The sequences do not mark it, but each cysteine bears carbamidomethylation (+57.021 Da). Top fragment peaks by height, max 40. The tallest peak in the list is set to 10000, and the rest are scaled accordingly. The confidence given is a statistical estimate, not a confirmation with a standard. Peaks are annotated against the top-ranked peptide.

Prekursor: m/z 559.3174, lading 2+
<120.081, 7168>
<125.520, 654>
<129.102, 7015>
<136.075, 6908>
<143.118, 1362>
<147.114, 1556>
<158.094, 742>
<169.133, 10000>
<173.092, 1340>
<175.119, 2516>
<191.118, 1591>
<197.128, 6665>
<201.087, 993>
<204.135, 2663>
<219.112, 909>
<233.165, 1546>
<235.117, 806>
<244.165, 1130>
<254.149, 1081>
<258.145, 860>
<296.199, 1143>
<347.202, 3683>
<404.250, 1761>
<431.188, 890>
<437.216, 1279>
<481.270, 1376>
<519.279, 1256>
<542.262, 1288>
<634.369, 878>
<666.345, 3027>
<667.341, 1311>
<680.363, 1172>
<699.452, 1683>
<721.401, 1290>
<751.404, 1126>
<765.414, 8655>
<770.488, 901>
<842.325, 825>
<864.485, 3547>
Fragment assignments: 147.114 -> y1 +K | 204.135 -> y2 +G | 404.250 -> y4 +SI | 519.279 -> y5 +D | 666.345 -> y6 +F | 765.414 -> y7 +V | 864.485 -> y8 +V | 481.270 -> y9^2 +P | 254.149 -> b3 +GVP | 129.102 -> a2 | 169.133 -> internal-VP-CO | 197.128 -> internal-VP | 258.145 -> internal-SIG | 296.199 -> internal-VPV | 120.081 -> immonium F
Ranked matches:
#1 GVPVVFDSIGK: almost certain
Modified residues: none | Matched intensity: 61% | Taxon: Cupriavidus metallidurans | Neutral mass: 1116.620 Da | Order taken from the database: G1-V2, S8-I9

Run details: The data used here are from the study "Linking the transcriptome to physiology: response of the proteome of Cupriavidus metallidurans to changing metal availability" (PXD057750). Sample species: Cupriavidus metallidurans CH34. Experimental condition: medium: Tris-buffered mineral salt medium with sodium gluconate. Protein digestion was performed with trypsin. These are HCD spectra acquired on Orbitrap Exploris 480.